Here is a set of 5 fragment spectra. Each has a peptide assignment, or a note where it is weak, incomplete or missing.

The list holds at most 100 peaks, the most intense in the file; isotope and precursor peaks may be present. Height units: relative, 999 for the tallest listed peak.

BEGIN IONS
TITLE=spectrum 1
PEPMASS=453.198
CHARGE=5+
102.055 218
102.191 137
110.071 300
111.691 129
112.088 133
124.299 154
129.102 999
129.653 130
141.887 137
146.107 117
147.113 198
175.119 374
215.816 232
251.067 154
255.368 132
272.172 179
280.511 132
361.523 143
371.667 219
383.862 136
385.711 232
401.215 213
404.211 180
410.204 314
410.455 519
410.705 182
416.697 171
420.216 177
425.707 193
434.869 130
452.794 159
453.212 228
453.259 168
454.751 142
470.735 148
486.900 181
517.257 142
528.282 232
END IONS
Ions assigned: no assignments
Possible identities: no reliable match

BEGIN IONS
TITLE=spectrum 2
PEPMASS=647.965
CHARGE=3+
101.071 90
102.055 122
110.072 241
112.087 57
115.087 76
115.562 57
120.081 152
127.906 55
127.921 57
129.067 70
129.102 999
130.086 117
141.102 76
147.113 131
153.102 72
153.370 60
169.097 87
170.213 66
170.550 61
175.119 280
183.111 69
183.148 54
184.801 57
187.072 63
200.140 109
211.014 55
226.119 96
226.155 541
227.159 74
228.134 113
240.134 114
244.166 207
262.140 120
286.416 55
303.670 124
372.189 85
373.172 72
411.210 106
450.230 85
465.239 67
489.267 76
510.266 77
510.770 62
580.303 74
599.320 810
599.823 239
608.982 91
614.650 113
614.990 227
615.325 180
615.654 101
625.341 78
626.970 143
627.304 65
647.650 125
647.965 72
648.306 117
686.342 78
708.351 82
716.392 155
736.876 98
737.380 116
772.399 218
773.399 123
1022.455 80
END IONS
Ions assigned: no assignments
Possible identities: no confident match

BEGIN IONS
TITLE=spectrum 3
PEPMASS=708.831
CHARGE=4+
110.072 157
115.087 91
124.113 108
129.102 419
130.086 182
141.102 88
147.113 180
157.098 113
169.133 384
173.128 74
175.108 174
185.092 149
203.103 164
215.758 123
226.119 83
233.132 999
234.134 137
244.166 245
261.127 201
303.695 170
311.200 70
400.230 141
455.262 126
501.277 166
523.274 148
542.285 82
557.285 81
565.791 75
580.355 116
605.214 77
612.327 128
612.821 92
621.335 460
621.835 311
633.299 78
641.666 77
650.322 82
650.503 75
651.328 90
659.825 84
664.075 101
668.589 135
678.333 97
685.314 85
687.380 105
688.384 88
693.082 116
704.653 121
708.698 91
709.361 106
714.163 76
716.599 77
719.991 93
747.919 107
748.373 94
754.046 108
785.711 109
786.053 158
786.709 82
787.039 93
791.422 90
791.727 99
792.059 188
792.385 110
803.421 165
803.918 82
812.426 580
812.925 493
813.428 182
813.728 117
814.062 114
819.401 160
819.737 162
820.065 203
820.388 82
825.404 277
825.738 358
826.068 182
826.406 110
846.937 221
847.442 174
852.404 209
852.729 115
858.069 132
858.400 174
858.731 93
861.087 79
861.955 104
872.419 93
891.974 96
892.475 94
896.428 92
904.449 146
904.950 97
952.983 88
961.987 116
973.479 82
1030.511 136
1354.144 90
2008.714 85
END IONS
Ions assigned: no assignments
Possible identities: no confident match

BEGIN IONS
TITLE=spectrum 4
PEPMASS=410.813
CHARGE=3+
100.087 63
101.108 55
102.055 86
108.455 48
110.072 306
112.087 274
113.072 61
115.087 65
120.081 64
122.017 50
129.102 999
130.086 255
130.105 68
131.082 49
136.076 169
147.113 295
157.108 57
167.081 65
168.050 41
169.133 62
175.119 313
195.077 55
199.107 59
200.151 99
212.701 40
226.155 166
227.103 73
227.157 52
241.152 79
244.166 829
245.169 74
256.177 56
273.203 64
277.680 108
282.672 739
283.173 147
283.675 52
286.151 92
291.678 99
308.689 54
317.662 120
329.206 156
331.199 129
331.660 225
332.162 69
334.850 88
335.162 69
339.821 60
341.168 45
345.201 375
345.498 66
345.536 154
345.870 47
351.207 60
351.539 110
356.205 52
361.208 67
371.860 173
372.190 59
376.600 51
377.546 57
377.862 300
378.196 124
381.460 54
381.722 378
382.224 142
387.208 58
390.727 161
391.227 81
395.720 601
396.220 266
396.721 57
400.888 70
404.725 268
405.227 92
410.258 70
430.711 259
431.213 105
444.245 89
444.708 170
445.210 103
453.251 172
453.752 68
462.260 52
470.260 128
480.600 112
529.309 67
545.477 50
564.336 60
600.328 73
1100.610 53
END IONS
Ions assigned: no assignments
Possible identities: none found

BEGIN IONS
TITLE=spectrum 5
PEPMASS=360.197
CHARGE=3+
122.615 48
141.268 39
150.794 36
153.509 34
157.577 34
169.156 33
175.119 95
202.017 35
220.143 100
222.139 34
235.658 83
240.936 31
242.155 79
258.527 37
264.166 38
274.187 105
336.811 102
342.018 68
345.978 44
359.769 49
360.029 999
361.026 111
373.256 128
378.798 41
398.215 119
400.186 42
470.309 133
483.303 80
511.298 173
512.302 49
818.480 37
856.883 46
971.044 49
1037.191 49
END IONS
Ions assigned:
175.119 y1+ +R
274.187 y2+ +V
373.256 y3+ +V
470.309 y4+ +P
235.658 y4++
398.215 b4-H3PO4+
511.298 b5-H3PO4+
512.302 b5-H3PO4+ 13C
Possible identities:
- T(ph)RASLPVVR - 70%
- TRAS(ph)LPVVR - 30%
Too few site-determining ions to place the modification firmly.
Protein: Sickle tail protein homolog (KIAA1217, Q5T5P2)
Residues: 166-174

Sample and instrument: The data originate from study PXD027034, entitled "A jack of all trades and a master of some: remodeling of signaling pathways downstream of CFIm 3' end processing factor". The sample was sourced from Homo sapiens. Note that the instrument was Q Exactive HF.